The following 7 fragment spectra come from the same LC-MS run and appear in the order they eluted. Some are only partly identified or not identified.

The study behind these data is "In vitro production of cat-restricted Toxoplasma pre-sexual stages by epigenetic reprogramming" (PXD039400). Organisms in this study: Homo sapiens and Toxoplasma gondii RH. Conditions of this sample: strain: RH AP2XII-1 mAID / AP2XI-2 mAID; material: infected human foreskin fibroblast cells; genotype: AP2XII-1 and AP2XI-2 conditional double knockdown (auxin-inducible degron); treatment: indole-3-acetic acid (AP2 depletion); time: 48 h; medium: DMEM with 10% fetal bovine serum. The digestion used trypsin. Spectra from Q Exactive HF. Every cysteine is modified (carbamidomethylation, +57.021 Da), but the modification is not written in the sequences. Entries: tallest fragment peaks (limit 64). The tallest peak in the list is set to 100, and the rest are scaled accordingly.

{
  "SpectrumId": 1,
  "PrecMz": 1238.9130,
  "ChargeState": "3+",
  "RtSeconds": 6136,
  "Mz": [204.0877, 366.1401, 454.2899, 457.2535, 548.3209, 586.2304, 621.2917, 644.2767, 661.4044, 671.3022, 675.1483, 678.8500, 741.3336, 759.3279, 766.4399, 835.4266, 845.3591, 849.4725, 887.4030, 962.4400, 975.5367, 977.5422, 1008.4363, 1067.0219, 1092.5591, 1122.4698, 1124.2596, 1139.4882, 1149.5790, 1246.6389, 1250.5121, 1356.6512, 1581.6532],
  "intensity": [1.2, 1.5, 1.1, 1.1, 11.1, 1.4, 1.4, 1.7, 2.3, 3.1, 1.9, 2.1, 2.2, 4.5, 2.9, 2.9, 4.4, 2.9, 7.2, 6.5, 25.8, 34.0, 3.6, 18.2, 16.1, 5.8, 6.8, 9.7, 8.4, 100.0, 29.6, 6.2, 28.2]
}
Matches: {"GYGQHQSSYGGQPYAPQGYGQQQPGN(deam)GASTLPIYR via the M+1 peak": "90%"}
Interpreted peaks:
ion	m/z
y12	1246.6389
y9	977.5422
b12	1250.5121
b15	1581.6532
y20^2+	1067.0219
y10	1092.5591
y4	548.3209
y11	1149.5790
b11	1122.4698
b8	845.3591
b9	1008.4363
b6	671.3022
y16-18^2+	835.4266
y7	849.4725
y5	661.4044
y13-18^2+	678.8500

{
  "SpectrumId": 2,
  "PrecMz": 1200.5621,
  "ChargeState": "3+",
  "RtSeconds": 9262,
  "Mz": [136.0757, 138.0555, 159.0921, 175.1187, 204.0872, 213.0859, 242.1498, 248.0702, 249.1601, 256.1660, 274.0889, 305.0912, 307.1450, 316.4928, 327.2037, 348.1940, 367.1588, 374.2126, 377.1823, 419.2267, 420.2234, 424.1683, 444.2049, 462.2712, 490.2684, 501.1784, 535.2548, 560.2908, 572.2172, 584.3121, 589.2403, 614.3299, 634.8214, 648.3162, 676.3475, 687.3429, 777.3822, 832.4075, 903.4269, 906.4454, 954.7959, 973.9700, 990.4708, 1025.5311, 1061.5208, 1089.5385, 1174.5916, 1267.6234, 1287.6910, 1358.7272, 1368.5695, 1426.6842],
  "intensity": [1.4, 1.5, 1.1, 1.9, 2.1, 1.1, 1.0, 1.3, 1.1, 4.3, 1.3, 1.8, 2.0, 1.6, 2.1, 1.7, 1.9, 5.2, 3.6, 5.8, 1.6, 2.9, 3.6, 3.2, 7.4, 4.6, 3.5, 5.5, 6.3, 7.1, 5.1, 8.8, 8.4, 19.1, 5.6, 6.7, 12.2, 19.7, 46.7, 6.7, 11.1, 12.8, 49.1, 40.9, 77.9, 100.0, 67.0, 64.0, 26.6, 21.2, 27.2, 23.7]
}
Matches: {"AALYAWTSPSLAASEAATACDSAGADPESKPTGM(ox)AR via the M+1 peak": "60%", "something else": "40%"}
Interpreted peaks:
ion	m/z
y10	1089.5385
y6	648.3162
b7	777.3822
b5	490.2684
y6-64	584.3121
b4	419.2267
b6	676.3475
b3	256.1660
a5	462.2712
int KPT	327.2037
y1	175.1187
int ALY	348.1940
Y immonium	136.0757
W immonium	159.0921

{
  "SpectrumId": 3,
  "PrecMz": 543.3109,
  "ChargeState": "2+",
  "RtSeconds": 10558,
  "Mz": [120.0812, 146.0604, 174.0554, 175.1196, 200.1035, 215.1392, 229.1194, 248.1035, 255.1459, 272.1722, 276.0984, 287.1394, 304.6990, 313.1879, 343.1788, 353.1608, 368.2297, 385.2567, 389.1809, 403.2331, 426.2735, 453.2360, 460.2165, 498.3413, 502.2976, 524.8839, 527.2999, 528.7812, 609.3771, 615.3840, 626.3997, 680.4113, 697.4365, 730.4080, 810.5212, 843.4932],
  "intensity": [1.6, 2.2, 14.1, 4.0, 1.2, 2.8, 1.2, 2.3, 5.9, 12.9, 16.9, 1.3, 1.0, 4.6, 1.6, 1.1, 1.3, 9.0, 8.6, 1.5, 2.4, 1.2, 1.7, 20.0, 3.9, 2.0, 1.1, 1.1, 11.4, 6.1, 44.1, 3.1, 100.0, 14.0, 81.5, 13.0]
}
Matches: {"GW(diox)LAQLLPR": "90%"}
Interpreted peaks:
ion	m/z
y6	697.4365
y7	810.5212
y5	626.3997
y4	498.3413
b2	276.0984
y2	272.1722
y5-17	609.3771
y3	385.2567
b3	389.1809
y2-17	255.1459
int LAQ	313.1879
y1	175.1196
y6-17	680.4113
int LAQL	426.2735
a2	248.1035
b4	460.2165
y3-17	368.2297
int AQ	200.1035

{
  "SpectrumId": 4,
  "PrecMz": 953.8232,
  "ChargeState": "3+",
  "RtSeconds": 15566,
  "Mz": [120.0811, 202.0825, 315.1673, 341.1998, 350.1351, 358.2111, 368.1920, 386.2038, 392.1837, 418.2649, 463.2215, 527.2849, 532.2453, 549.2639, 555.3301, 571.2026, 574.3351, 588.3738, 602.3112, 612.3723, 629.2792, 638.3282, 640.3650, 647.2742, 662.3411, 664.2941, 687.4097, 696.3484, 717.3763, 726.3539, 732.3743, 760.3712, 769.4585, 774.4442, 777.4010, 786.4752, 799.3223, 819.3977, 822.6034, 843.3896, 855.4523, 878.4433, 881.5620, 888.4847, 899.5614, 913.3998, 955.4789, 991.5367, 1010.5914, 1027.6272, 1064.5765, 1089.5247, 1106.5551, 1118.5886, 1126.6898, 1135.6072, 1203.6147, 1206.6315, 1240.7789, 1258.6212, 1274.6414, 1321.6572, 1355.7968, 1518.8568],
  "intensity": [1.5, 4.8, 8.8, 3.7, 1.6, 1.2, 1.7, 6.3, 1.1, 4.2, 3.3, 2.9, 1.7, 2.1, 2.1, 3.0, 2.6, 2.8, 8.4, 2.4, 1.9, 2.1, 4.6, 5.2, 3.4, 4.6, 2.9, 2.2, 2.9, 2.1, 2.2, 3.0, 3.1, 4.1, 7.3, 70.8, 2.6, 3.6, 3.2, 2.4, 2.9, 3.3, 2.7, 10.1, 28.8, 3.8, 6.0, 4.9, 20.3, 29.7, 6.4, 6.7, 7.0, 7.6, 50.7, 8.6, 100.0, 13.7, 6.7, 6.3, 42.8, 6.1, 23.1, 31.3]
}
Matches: {"LQDGLLHITTCSFVAPW(diox)NSLSLAQR": "40%", "something else": "60%"}
Interpreted peaks:
ion	m/z
y10	1203.6147
y11	1274.6414
y8	888.4847
int NSL	315.1673
y10^2+	602.3112
y9	1106.5551
y9-17	1089.5247
b12-18	1321.6572
b6	640.3650
y7	774.4442
y6	687.4097
b5	527.2849
y5	574.3351
a6	612.3723
F immonium	120.0811

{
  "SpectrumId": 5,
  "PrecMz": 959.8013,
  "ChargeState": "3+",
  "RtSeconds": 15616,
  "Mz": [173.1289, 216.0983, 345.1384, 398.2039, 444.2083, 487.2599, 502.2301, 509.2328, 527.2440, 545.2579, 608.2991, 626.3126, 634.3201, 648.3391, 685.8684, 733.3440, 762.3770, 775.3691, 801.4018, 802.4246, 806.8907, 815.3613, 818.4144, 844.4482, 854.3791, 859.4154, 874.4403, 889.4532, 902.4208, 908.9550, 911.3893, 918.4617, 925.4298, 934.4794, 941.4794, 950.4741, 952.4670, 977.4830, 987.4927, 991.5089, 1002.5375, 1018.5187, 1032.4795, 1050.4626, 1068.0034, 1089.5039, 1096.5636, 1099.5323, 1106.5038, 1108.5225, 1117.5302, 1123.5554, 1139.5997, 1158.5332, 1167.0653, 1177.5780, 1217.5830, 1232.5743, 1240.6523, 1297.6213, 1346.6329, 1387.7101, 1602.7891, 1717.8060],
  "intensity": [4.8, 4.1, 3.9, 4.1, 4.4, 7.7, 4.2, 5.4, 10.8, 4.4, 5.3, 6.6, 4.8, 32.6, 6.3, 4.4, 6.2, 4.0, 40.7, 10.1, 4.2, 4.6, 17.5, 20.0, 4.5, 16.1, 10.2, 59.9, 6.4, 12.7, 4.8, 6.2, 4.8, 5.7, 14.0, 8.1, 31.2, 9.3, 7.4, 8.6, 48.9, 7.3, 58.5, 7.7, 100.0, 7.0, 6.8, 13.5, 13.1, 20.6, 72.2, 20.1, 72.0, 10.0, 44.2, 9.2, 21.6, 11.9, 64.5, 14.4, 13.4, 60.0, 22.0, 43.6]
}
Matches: {"SINTEVVACSVDSQFTHLAW(diox)INTPR": "85%", "something else": "15%"}
Interpreted peaks:
ion	m/z
y18^2+	1068.0034
y19^2+	1117.5302
y9	1139.5997
y10	1240.6523
y11	1387.7101
y7	889.4532
y17^2+	1032.4795
y8	1002.5375
y20^2+	1167.0653
y14	1717.8060
y6-17	801.4018
y16^2+	952.4670
y13	1602.7891
y19-18^2+	1108.5225
y6	818.4144
y14^2+	859.4154
y15^2+	908.9550
b5-18	527.2440
y4	487.2599
b6-18	626.3126
a2	173.1289
int NTEV	444.2083
b5	545.2579
int NT	216.0983
b4-18	398.2039
int NTE	345.1384

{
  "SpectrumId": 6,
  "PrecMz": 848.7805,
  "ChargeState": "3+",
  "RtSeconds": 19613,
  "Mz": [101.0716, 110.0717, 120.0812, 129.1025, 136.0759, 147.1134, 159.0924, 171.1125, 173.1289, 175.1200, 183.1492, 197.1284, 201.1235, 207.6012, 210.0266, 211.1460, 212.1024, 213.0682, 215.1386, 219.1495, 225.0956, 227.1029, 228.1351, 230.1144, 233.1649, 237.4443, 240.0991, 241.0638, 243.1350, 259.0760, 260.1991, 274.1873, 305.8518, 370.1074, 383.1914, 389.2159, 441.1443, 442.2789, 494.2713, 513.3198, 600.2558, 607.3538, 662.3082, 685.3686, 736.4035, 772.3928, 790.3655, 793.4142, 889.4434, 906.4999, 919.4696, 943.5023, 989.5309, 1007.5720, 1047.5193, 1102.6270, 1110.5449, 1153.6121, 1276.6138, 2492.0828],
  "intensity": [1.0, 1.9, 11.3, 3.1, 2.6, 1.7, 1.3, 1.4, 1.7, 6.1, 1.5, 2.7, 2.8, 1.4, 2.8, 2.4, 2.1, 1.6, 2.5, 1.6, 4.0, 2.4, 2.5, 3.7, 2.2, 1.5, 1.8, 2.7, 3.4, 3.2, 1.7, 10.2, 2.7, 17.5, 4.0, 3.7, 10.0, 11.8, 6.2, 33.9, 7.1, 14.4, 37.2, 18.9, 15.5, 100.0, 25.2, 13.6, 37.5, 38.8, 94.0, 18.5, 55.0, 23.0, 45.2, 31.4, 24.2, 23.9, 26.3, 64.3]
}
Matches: {"SHVGLIEGLTIFTQQFSGDAGPLR via the M+1 peak": "99%"}
Interpreted peaks:
ion	m/z
y8	772.3928
y9	919.4696
b10-18	989.5309
y10	1047.5193
b9	906.4999
y5	513.3198
b11-18	1102.6270
y12	1276.6138
b10	1007.5720
y7	685.3686
b7	736.4035
b6	607.3538
b8	793.4142
y4	442.2789
F immonium	120.0812
b5	494.2713
y1	175.1200
b2	225.0956
int TQ	230.1144
int IE	243.1350
int LT-18	197.1284
int LT	215.1386
int PL	211.1460
int TQ-18	212.1024
H immonium	110.0717
int PL-28	183.1492
int GL	171.1125
Q immonium	101.0716

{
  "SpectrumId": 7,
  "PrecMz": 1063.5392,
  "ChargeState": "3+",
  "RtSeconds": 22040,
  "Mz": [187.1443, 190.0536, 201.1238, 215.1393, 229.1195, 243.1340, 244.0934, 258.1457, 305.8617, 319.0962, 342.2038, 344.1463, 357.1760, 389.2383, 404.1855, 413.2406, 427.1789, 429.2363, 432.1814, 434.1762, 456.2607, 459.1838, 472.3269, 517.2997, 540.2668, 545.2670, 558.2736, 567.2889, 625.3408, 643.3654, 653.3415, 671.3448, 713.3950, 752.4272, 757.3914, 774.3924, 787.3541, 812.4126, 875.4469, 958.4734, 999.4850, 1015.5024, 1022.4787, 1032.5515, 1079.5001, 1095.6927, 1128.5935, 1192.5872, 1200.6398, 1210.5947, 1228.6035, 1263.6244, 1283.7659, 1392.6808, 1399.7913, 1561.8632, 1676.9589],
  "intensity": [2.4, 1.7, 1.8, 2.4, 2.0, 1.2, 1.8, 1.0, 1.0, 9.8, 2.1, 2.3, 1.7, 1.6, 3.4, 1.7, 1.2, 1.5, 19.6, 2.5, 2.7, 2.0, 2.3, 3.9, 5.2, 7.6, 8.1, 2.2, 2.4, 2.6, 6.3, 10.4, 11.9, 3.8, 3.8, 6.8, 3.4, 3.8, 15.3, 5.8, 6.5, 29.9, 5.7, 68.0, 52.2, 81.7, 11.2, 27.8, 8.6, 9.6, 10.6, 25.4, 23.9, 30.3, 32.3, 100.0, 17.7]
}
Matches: {"TILDDIVNTNEIVDQIEALGM(ox)TQEQLEK": "90%"}
Interpreted peaks:
ion	m/z
y9	1079.5001
y12	1392.6808
y9-64	1015.5024
y10	1192.5872
y11	1263.6244
y7	875.4469
y10-64	1128.5935
b11	1228.6035
b11-18	1210.5947
b5	558.2736
y6	774.3924
b6-18	653.3415
y8	1022.4787
b5-18	540.2668
y4	517.2997
b7-18	752.4272
a2	187.1443
b2	215.1393
int LDD	344.1463
int ILD	342.2038
int NTNE	459.1838
int NEI	357.1760
y3	389.2383
y2-18	258.1457